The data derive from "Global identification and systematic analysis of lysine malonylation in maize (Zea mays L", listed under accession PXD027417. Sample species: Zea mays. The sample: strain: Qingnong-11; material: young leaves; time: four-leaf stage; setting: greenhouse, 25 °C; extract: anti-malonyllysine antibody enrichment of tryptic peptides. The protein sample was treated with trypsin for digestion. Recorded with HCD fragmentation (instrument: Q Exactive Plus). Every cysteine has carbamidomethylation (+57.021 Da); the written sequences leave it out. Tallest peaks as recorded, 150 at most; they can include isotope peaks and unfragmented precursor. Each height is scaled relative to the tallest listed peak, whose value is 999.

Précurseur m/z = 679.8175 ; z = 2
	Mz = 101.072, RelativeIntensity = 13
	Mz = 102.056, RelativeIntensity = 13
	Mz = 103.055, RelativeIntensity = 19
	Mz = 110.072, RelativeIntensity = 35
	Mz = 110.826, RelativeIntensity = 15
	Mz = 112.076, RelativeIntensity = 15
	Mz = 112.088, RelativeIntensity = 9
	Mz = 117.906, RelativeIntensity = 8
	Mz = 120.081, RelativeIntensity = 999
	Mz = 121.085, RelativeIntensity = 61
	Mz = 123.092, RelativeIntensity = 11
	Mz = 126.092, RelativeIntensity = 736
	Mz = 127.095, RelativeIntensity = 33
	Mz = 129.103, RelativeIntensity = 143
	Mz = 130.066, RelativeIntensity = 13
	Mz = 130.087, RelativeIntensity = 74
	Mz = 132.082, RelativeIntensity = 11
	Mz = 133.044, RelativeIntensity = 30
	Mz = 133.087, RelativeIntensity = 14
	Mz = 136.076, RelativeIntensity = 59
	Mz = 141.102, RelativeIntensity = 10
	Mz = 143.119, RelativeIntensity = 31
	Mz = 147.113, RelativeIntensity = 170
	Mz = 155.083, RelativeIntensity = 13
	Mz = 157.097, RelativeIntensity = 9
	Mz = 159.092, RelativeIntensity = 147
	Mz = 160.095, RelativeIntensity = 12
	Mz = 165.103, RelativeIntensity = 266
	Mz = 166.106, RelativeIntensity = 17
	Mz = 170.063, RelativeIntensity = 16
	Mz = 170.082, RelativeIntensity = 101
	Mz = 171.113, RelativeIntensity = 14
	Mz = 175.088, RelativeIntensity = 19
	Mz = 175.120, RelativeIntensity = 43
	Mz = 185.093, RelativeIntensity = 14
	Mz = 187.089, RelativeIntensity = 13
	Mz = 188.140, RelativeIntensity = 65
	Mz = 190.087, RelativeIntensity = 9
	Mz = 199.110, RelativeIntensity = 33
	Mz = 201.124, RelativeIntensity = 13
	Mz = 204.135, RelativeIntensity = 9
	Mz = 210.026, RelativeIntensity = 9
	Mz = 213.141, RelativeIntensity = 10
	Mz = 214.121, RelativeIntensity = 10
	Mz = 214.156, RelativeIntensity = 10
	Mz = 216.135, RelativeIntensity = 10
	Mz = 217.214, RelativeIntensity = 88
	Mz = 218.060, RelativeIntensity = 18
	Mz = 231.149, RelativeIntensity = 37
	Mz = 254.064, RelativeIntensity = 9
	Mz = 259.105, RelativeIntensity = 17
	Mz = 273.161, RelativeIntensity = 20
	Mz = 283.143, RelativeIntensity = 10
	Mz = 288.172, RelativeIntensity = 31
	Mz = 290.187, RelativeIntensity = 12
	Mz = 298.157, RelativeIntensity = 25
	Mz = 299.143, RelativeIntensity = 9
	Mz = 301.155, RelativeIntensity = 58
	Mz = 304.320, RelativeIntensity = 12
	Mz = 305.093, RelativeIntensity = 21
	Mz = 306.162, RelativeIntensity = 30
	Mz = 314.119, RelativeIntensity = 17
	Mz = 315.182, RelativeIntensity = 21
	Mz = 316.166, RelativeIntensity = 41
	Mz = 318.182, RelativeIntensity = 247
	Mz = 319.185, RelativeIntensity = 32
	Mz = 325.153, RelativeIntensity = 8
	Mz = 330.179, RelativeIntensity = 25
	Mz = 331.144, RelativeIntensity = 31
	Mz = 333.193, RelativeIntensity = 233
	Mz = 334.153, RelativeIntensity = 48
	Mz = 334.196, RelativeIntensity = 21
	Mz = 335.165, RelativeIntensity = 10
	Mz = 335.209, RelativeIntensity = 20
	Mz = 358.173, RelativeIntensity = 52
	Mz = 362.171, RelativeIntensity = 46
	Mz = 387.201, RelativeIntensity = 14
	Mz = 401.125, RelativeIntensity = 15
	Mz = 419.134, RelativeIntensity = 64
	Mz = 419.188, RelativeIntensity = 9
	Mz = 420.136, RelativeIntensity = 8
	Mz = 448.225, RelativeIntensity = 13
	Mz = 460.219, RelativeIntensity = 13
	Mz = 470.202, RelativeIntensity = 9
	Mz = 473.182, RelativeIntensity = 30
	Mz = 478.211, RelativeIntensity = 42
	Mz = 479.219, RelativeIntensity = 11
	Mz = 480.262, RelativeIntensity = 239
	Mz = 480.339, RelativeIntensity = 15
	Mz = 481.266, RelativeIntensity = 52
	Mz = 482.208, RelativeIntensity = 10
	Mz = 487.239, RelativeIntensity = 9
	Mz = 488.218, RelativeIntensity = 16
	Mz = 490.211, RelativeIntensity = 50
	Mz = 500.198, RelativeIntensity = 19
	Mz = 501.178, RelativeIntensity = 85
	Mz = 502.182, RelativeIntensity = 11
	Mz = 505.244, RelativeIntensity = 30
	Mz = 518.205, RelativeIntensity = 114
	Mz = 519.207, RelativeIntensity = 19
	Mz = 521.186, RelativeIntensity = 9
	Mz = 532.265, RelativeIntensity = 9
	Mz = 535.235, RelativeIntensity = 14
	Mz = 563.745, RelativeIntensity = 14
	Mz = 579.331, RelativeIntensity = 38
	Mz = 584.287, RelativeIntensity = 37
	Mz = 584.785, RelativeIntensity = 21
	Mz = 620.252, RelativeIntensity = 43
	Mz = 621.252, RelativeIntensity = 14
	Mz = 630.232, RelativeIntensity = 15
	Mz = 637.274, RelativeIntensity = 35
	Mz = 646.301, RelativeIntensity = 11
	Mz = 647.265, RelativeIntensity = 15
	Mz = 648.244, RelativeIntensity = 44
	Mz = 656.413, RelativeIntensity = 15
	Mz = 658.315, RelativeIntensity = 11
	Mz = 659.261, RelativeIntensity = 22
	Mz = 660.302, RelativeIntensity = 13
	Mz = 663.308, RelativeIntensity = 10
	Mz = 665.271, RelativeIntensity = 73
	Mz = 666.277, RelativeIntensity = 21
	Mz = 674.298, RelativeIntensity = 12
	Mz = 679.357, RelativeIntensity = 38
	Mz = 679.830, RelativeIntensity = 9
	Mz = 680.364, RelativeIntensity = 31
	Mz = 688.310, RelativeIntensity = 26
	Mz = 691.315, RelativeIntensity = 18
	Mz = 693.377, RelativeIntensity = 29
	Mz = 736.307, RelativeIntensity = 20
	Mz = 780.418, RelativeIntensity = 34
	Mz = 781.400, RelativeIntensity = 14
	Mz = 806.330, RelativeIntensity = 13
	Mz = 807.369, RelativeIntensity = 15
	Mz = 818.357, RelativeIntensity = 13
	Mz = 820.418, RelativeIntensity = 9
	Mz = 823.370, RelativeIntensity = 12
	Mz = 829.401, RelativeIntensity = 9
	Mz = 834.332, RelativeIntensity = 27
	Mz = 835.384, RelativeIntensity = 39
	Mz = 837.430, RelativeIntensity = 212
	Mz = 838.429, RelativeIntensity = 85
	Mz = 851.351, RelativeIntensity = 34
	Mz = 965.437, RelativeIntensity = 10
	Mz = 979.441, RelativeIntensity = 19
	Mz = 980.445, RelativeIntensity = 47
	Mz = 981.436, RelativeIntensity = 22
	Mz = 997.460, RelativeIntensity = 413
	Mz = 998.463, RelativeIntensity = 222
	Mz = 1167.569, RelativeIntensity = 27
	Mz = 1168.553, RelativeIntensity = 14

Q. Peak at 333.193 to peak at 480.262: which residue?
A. It works out to 147.069, which fits phenylalanine (F) (residue mass 147.068).

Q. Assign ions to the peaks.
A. {"147.113": "y1", "333.193": "y2", "480.262": "y3", "579.331": "y4", "693.377": "y5", "837.430": "y7", "997.460": "y8", "362.171": "b2", "129.103": "y1-H2O", "130.087": "y1-NH3", "315.182": "y2-H2O", "316.166": "y2-NH3", "979.441": "y8-H2O", "648.244": "b5-H2O", "214.121": "int(NV)", "218.060": "int(CG)", "259.105": "int(GSN)", "283.143": "int(SNV-H2O)", "301.155": "int(SNV)", "305.093": "int(CGS)", "306.162": "int(FW-CO)", "334.153": "int(FW)", "358.173": "int(GSNV)", "419.134": "int(CGSN)", "448.225": "int(SNVF)", "120.081": "imm(F)", "133.044": "imm(C(cam))", "159.092": "imm(W)", "121.085": "imm(F) M+1", "160.095": "imm(W) M+1", "334.196": "y2 M+1", "420.136": "int(CGSN) M+1", "481.266": "y3 M+1", "838.429": "y7 M+1", "998.463": "y8 M+1"}

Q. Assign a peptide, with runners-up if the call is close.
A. FK[Malonyl]CGSNVFWK
ID confidence: 0.99

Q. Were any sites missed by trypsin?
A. Missed sites: 0.